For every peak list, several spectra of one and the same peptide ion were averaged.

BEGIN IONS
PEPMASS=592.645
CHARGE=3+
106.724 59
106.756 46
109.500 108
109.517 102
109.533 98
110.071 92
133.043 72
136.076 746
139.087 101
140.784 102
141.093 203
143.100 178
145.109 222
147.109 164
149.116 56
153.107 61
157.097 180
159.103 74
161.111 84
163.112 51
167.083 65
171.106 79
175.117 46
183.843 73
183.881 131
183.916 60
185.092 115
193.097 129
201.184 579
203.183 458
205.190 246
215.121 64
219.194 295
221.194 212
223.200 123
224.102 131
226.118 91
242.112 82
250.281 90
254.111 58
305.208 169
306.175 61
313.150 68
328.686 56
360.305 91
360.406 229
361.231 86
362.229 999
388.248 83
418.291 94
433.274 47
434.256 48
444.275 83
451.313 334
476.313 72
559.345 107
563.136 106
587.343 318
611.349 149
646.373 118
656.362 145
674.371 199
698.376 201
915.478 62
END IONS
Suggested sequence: [+304.2054]-GPQSPSGYSC[+57.0215]K[+304.2054] [confident]
Modified residues: an iTRAQ 8-plex tag on the N-terminus, carbamidomethylation on C10 and an iTRAQ 8-plex tag on K11
Source protein: Germin-like protein subfamily 3 member 3 (GER3, P94072)
Protein's organism: Arabidopsis thaliana
Marked peaks: [(133.043, "imm. C(cam)"), (136.076, "imm. Y"), (224.102, "internal PSG-H2O"), (242.112, "internal PSG"), (305.208, "tag ion"), (306.175, "y(2) 2+"), (313.150, "internal PQS"), (362.229, "b(1)"), (451.313, "y(1)"), (559.345, "a(3)"), (587.343, "b(3)"), (611.349, "y(2)"), (646.373, "a(4)"), (656.362, "b(4)-H2O"), (674.371, "b(4)"), (698.376, "y(3)"), (915.478, "b(7)")]

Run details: Derived from Arabidopsis thaliana. How were the ions fragmented? By HCD.